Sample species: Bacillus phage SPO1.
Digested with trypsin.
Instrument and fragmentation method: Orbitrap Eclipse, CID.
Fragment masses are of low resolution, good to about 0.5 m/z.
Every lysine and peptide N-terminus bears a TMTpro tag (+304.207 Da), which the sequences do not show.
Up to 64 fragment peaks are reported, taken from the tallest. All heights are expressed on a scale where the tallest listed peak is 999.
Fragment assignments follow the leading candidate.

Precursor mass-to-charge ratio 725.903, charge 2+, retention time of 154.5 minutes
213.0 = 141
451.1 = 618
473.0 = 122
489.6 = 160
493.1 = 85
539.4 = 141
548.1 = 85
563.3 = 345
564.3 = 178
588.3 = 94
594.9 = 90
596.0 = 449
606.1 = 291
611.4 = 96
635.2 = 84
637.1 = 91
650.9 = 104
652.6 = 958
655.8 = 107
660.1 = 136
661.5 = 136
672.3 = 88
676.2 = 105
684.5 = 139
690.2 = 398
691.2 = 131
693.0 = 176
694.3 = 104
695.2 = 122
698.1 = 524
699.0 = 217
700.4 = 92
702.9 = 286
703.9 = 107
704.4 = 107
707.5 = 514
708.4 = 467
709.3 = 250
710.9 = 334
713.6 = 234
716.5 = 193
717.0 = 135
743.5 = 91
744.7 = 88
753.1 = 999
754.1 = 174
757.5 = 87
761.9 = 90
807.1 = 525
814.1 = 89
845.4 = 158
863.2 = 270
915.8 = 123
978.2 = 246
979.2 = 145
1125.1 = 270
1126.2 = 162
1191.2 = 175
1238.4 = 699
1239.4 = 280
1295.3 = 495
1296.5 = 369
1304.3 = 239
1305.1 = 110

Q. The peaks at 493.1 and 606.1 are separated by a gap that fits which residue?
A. A gap of 113.0 fits leucine or isoleucine (L/I), residue mass 113.1.

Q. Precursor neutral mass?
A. 1449.791 Da, calculated as (m/z − 1.00728) × 2.

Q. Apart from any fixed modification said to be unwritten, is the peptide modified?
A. Modifications to report: none.

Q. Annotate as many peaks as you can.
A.
473.0	y4
698.1	y6 +PQ
493.1	b2 +ST
606.1	b3 +I
753.1	b4 +F
978.2	b6 +PQ
1238.4	b8 +FI
1295.3	b9 +G
716.5	parent-H2O(2+)
699.0	y6 iso1
754.1	b4 iso1
979.2	b6 iso1
1239.4	b8 iso1
1296.5	b9 iso1

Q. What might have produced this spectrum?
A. STIFPQFIGH (0.99)